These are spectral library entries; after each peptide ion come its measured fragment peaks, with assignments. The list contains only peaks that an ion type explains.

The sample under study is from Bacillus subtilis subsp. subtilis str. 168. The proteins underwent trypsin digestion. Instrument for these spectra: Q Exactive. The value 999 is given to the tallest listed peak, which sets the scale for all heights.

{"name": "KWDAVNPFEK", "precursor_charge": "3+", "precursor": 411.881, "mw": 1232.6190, "mz": [120.081, 147.113, 129.103, 130.087, 520.277, 258.145, 423.223, 501.246, 276.156, 217.134, 245.128], "abundance": [999, 241, 179, 142, 111, 73, 71, 66, 57, 54, 28], "label": ["F immonium", "y1", "y1-H2O", "y1-NH3", "y4", "y2-H2O", "y3", "b4", "y2", "PF-CO internal", "PF internal"]}
Confidence: confident

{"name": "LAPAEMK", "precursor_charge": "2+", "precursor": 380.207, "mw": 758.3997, "mz": [575.286, 157.134, 298.140, 478.233, 278.153, 185.129, 129.102, 169.097, 147.113, 141.102, 389.186, 429.180, 130.086, 407.195, 646.326, 260.142, 201.086, 557.275, 261.091, 332.129, 104.053], "abundance": [999, 486, 381, 231, 212, 203, 199, 158, 135, 103, 72, 72, 61, 52, 46, 27, 26, 16, 15, 15, 11], "label": ["y5", "a2", "PAE internal", "y4", "y2", "b2", "y1-H2O", "AP internal", "y1", "AP-CO internal", "y3-H2O", "PAEM internal", "y1-NH3", "y3", "y6", "y2-H2O", "AE internal", "y5-H2O", "EM internal", "AEM internal", "M immonium"]}
Confidence: confident

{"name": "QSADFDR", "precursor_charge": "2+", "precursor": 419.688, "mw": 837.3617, "mz": [437.215, 175.120, 552.243, 623.280, 290.146, 198.088, 101.071, 199.071, 710.307, 158.093, 120.081, 112.088, 384.150, 159.076, 131.082, 534.232, 188.103, 141.066, 187.073, 273.119], "abundance": [999, 996, 756, 441, 293, 246, 171, 171, 170, 168, 140, 110, 106, 95, 93, 92, 90, 86, 68, 66], "label": ["y3", "y1", "y4", "y5", "y2", "b2-H2O", "a1", "b2-NH3", "y6", "y1-NH3", "F immonium", "R-NH3 immonium", "b4-H2O", "SA internal", "SA-CO internal", "y4-H2O", "a2", "SA-H2O internal", "AD internal", "y2-NH3"]}
Confidence: confident

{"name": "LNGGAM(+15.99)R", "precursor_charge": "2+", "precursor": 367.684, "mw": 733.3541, "mz": [443.236, 557.280, 507.235, 604.250, 621.277, 175.119, 211.108, 228.134, 200.140, 386.213, 329.194, 322.155, 450.212, 258.156, 393.192, 305.131, 158.093, 112.087], "abundance": [999, 713, 485, 356, 324, 265, 214, 122, 87, 83, 72, 70, 61, 57, 55, 40, 40, 38], "label": ["y5-CH4SO", "y6-CH4SO", "y5", "y6-NH3", "y6", "y1", "b2-NH3", "b2", "a2", "y4-CH4SO", "y3-CH4SO", "y2", "y4", "y2-CH4SO", "y3", "y2-NH3", "y1-NH3", "R-NH3 immonium"]}
Confidence: confident